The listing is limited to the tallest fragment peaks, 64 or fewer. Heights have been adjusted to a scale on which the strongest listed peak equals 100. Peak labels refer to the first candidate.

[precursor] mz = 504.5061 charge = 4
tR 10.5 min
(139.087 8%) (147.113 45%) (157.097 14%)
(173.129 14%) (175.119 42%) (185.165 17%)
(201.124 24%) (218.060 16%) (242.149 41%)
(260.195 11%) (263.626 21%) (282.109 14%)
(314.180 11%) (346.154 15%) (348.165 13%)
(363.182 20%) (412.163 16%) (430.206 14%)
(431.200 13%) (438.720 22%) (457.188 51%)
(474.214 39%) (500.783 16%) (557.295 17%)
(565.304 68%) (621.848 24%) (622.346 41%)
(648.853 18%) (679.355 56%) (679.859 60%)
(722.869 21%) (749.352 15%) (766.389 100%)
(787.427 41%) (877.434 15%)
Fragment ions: 147.113 y1; 260.195 y2; 346.154 b3; 457.188 b4-NH3; 474.214 b4; 500.783 y9++; 557.295 y15+++; 565.304 y10++; 621.848 y11++; 679.355 y12++; 679.859 y12++ isotope; 722.869 y13++
Possible identities:
1. KGC[Carbamidomethyl]QPSDIENPRGSQTIK, high
Modified residues: carbamidomethylation on C3
Elemental formula: C82H139N27O30S
Calculated monoisotopic mass: 2013.9902 Da
Share of listed intensity explained: 43%
Backbone bonds with an ion: 9 of 17
From protein: Integrin beta-1 (Itgb1, P09055)
Protein positions: 73-90
Protein's organism: Mus musculus
Precursor neutral mass: 2013.995 Da
Order taken from the database: K1-C3, N10-T16

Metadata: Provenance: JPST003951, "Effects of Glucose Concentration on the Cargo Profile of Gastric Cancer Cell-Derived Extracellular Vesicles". Sample organism: Mus musculus. Sample conditions: strain: GAN-KP gastric cancer cells; material: extracellular vesicles from conditioned medium. The protease here was trypsin. Run on Q Exactive.